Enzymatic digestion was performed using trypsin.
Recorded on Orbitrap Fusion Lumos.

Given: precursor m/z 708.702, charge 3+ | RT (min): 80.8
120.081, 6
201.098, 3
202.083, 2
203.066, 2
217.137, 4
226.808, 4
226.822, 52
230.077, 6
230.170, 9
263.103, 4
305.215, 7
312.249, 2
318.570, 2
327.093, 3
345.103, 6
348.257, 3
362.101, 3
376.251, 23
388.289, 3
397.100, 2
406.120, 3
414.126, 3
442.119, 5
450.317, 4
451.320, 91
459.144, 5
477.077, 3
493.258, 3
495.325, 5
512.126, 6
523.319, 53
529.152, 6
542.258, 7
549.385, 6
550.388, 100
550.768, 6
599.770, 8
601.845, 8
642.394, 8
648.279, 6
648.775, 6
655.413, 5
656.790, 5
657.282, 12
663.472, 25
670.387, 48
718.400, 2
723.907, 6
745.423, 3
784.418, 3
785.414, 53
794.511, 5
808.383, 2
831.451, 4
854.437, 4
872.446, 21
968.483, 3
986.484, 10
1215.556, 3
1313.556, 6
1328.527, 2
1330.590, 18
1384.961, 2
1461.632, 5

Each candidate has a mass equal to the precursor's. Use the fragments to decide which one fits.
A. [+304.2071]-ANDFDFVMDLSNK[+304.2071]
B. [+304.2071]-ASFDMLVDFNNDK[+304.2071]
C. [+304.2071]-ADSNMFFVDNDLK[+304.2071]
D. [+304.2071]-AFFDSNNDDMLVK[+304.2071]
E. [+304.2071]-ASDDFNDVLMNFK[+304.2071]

The peptide is [+304.2071]-AFFDSNNDDMLVK[+304.2071] (D). The b and y ions that match come to 2 for A, 2 for B, 2 for C, 13 for D and 2 for E.

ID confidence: 99%
Annotated peaks: immonium F = 120.081 | SN internal = 202.083 | DS internal = 203.066 | ND internal = 230.077 | FD internal = 263.103 | intact tag = 305.215 | NDD internal = 345.103 | a1 = 348.257 | DDM internal = 362.101 | b1 = 376.251 | y1 = 451.320 | NNDD internal = 459.144 | a2 = 495.325 | b2 = 523.319 | y2 = 550.388 | a3 = 642.394 | y3 = 663.472 | b3 = 670.387 | b4 = 785.414 | y4 = 794.511 | b5-H2O = 854.437 | b5 = 872.446 | b6-H2O = 968.483 | b6 = 986.484 | b8 = 1215.556 | b9-NH3 = 1313.556 | b9 = 1330.590 | b10 = 1461.632